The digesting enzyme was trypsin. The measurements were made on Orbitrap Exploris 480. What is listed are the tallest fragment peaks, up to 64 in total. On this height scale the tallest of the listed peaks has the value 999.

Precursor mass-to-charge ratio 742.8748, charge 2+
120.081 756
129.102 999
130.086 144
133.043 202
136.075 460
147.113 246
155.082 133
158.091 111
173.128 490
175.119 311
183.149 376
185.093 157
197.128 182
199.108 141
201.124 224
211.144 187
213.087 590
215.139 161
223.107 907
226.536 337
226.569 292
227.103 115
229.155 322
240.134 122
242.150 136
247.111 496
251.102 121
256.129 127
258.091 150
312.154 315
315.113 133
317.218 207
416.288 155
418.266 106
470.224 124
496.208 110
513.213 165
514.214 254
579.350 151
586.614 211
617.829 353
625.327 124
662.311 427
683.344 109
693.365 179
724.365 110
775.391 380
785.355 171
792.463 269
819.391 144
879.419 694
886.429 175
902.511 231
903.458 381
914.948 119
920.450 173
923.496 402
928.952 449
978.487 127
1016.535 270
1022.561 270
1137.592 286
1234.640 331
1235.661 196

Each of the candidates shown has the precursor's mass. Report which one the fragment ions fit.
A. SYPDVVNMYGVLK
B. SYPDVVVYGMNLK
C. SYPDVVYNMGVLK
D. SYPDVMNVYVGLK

SYPDVMNVYVGLK, listed as D. Count of matched b and y ions: 9 for A, 7 for B, 8 for C and 11 for D.

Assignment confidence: confident
Ion assignments: 129.102 [y1-H2O], 130.086 [y1-NH3], 136.075 [imm(Y)], 147.113 [y1], 223.107 [a2], 251.102 [b2], 312.154 [int. PDV], 317.218 [y3], 416.288 [y4], 579.350 [y5], 617.829 [y11²⁺], 792.463 [y7], 923.496 [y8], 1022.561 [y9], 1137.592 [y10], 1234.640 [y11]